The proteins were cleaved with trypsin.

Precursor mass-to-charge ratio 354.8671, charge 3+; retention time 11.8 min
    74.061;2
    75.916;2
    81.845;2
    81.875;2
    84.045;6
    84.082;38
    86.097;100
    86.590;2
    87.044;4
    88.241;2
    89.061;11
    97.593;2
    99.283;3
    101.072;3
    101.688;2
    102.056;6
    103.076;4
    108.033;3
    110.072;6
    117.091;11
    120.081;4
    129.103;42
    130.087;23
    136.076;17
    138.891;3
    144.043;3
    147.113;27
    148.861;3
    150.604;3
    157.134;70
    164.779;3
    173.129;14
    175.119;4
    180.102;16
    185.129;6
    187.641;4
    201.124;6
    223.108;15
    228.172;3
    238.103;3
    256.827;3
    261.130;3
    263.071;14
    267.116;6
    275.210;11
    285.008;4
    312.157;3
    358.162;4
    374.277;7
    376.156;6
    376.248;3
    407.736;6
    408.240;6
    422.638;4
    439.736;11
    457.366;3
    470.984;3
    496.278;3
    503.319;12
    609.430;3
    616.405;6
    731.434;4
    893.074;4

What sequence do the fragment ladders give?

The precursor sits at m/z 354.8671 with charge 3+, so the neutral mass is 1061.579 Da.

y series, read from the C-terminus, starting from water plus a proton (19.018):
y1 147.113: +128.095 = K
y2 275.210: +128.097 = K
y3 374.277: +99.067 = V
y4 503.319: +129.042 = E
y5 616.405: +113.086 = L/I
y6 731.434: +115.029 = D
MH+ exceeds the last y ion by 331.15, corresponding to a gap of unknown composition

Sequence with mass gaps: <331.15>DLEVKK. L = Leu or Ile.

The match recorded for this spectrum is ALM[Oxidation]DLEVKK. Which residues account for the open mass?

ALM[Oxidation] weighs 331.157, for the gap of 331.15.
Calculated mass 1061.579 Da; observed 1061.579 Da.

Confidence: confident, 98%
Peak labels:
mz,ion
147.11,y1 +K
74.06,y1++
275.21,y2 +K
374.28,y3 +V
187.64,y3++
503.32,y4 +E
616.41,y5 +L
731.43,y6 +D
439.74,y7++ +M[Oxidation]
496.28,y8++ +L
185.13,b2 +AL
129.10,y1-H2O
130.09,y1-NH3
407.74,y7-CH4SO++
157.13,a2
228.17,internal VK
261.13,internal LM[Oxidation]
263.07,internal M[Oxidation]D
358.16,internal DLE
376.16,internal LM[Oxidation]D
84.05,imm(E-H2O)
84.08,imm(K-NH3)
86.10,imm(L/I)
102.06,imm(E)